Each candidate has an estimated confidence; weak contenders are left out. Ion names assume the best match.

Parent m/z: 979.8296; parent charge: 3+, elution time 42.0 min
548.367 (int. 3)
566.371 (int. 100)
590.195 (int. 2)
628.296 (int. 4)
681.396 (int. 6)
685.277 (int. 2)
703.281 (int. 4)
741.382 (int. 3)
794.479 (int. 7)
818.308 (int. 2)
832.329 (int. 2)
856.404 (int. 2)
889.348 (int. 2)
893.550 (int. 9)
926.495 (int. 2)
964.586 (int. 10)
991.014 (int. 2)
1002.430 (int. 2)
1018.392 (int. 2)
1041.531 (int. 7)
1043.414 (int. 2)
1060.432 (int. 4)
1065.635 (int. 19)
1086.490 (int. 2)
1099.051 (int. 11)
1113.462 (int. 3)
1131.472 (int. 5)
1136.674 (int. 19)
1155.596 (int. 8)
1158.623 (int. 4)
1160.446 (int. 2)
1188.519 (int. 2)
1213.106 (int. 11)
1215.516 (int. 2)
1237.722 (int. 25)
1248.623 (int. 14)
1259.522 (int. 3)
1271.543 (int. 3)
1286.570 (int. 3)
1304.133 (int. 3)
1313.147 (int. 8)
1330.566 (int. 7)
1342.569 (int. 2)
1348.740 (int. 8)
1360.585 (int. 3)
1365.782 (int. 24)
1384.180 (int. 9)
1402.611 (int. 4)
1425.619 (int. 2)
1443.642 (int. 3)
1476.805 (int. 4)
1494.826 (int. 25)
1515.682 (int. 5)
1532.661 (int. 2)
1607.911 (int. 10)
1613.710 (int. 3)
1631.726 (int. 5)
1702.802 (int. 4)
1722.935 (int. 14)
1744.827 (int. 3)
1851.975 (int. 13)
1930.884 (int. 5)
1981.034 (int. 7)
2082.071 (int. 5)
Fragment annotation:
  566.371 y5
  681.396 y6 +D
  794.479 y7 +L
  893.550 y8 +V
  964.586 y9 +A
  1065.635 y10 +T
  1136.674 y11 +A
  1237.722 y12 +T
  1365.782 y13 +Q
  1494.826 y14 +E
  1607.911 y15 +L
  1722.935 y16 +D
  1851.975 y17 +E
  926.495 y17^2
  1981.034 y18 +E
  991.014 y18^2
  2082.071 y19 +T
  1041.531 y19^2
  1099.051 y20^2 +D
  1155.596 y21^2 +L
  1213.106 y22^2 +D
  1248.623 y23^2 +A
  1313.147 y24^2 +E
  1384.180 y26^2 +AA
  628.296 b7
  741.382 b8 +L
  856.404 b9 +D
  1086.490 b11 +TE
  1330.566 b13 +ED
  1443.642 b14 +L
  1348.740 y13-NH3
  1476.805 y14-H2O
  1304.133 y24-H2O^2
Suggested sequence: AVAAEADLDTEEDLEQTATAVLDPPKPK, near certain, 99%
Modified residues: none
Backbone bonds with an ion: 21 of 27
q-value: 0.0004
Observed mass: 2936.467 Da
Residues the ladder does not order: A1-V2, P24-K28

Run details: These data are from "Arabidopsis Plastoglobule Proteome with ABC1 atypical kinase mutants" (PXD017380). Sample organism: Arabidopsis thaliana. Proteolytic enzyme: trypsin. MS instrument: Q Exactive.